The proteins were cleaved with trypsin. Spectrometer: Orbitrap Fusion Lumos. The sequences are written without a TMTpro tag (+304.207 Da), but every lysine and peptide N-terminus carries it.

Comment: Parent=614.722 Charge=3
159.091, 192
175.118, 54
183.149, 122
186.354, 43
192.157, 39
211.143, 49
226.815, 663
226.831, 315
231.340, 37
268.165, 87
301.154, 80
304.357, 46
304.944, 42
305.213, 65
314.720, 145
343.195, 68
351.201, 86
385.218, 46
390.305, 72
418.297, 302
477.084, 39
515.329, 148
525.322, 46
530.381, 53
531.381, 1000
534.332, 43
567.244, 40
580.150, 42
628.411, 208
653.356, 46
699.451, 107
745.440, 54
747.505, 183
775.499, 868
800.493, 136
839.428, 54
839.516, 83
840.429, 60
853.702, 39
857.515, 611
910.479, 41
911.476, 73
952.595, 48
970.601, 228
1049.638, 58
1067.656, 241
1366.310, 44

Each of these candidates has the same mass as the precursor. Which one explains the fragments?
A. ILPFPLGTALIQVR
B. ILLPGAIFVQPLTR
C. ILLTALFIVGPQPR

Answer: A
b and y ions matched to peaks: 12 for A, 3 for B and 3 for C.

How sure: near certain
Interpreted peaks: 175.118: y1+; 183.149: internal-LP-CO; 211.143: internal-LP; 268.165: internal-PLG; 305.213: tag ion; 343.195: internal-LGTA; 385.218: y3-NH3+; 390.305: a1+; 418.297: b1+; 515.329: y4+; 525.322: y10-H2O++; 531.381: b2+; 534.332: y10++; 628.411: y5+; 699.451: y6+; 747.505: a4+; 775.499: b4+; 800.493: y7+; 857.515: y8+; 952.595: y9-H2O+; 970.601: y9+; 1049.638: y10-H2O+; 1067.656: y10+